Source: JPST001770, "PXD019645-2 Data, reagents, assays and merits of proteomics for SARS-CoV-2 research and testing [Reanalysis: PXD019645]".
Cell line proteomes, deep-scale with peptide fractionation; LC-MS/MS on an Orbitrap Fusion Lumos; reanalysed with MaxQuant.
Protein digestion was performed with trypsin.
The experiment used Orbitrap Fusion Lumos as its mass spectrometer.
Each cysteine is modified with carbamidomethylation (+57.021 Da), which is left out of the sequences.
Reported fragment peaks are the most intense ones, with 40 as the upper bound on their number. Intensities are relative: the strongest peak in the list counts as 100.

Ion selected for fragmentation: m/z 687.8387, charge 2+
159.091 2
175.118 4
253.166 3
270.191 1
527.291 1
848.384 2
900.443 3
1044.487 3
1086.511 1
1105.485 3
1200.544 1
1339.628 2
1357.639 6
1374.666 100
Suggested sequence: LRQENQMWNR
Conf.: 0.99
Modifications: none; Molecular formula: C57H91N21O17S; Precursor error: +0.4 ppm; Cleavages seen: 5 of 9; Observed mass: 1373.663 Da
Annotation:
| m/z | ion |
|---|---|
| 175.118 | y1 +R |
| 848.384 | y6 |
| 1105.485 | y8 +QE |
| 270.191 | b2 +LR |
| 527.291 | b4 +QE |
| 900.443 | b7 +NQM |
| 1086.511 | b8 +W |
| 1200.544 | b9 +N |
| 253.166 | b2-NH3 |
| 1374.666 | precursor |
| 159.091 | imm W |